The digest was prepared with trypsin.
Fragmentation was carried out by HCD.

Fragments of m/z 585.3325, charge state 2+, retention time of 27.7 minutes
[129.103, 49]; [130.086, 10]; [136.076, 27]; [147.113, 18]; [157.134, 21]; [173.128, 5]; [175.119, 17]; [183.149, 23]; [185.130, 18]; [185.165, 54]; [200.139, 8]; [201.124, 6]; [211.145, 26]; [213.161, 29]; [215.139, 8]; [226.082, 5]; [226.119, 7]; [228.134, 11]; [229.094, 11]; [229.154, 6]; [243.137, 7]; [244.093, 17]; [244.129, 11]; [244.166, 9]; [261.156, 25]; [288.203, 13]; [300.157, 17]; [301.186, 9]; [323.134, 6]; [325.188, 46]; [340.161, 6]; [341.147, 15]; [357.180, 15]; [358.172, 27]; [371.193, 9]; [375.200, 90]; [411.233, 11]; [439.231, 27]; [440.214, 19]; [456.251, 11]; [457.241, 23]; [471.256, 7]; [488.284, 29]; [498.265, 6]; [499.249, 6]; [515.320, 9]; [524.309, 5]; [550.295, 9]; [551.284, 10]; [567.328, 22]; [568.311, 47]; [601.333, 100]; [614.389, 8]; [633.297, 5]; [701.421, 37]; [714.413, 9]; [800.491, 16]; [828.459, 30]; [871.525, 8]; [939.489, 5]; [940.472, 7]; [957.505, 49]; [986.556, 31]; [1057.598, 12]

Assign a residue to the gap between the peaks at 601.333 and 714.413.
Between the peaks lies a gap of 113.080, matching leucine or isoleucine (L/I), for which the residue mass is 113.084.

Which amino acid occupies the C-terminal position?
R, arginine.

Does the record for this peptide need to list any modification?
No modifications to list.

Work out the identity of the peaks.
y1 175.119
y2 288.203
y5 601.333
y6 714.413
y7 828.459
y8 957.505
b2 213.161
b4 456.251
y8-H2O 939.489
y8-NH3 940.472
a2 185.165
int. NIP 325.188
int. LEN 357.180

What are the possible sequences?
VLENIPSELR
Posterior probability: 0.99

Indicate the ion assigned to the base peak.
Peak m/z 601.333 -> y5: the last 5 residues (PSELR), charge 1+.

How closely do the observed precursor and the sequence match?
Expected m/z 585.3299; deviation +4.5 ppm.

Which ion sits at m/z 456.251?
That's b4 at m/z 456.251, in other words the first 4 residues (VLEN), charge 1+.